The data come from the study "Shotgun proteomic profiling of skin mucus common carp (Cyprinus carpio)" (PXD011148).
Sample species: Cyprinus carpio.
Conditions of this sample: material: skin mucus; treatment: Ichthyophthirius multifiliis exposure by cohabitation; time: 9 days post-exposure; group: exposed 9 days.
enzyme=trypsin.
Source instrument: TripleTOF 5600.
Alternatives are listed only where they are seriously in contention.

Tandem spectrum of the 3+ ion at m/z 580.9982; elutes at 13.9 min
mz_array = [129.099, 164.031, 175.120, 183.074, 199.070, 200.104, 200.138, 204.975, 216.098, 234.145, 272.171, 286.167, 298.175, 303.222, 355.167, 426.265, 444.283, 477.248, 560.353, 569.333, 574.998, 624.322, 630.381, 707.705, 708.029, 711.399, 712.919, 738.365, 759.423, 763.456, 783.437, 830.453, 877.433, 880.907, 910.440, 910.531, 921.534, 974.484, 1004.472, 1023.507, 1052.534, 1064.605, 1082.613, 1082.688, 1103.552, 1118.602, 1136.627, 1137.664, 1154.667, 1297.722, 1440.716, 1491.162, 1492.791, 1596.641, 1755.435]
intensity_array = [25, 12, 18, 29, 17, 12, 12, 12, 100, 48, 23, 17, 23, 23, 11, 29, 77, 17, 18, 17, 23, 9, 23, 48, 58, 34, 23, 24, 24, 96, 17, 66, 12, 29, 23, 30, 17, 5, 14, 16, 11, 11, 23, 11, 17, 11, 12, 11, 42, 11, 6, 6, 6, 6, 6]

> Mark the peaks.
- b2-NH3, 199.070
- AK internal, 200.138
- b2, 216.098
- y2, 234.145
- PLS internal, 298.175
- y4-H2O, 426.265
- y4, 444.283
- y11-NH3++, 569.333
- prec-H2O+++, 574.998
- y6, 630.381
- y14++, 712.919
- y7, 759.423
- y15++, 763.456
- b8, 783.437
- y8, 830.453
- y11-NH3, 1137.664
- y11, 1154.667
- b13, 1297.722

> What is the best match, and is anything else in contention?
SQTAAKPVKAESVPLSK, 99%

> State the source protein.
Bifunctional glutamate/proline--tRNA ligase (LOC109102693, A0A8C2AEF9), residues 751 to 767 (not unique: other genes encoding it, 9).